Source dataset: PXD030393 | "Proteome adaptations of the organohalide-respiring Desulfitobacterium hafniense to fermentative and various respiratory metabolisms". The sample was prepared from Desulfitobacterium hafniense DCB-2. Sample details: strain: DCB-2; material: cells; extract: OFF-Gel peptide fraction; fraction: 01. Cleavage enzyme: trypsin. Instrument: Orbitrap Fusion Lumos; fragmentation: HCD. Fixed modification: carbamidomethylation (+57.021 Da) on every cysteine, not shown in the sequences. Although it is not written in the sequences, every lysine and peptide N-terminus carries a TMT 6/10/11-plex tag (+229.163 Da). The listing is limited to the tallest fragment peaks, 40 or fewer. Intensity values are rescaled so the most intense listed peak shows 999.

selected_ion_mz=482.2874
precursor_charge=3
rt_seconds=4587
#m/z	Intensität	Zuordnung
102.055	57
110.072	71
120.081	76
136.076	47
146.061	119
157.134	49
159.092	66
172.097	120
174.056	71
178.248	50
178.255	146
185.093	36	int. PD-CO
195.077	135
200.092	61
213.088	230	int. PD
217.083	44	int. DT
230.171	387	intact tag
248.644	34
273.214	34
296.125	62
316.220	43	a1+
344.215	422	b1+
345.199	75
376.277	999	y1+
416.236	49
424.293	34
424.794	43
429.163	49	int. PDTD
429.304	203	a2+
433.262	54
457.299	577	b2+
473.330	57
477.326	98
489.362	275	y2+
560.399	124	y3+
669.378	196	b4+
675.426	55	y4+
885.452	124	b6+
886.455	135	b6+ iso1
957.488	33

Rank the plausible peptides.
* NIPDTDAIK	confident

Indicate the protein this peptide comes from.
FAD-dependent pyridine nucleotide-disulphide oxidoreductase (Dhaf_1505, B8FP32), residues 135 to 143.

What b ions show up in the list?
b1, b2, b4 and b6.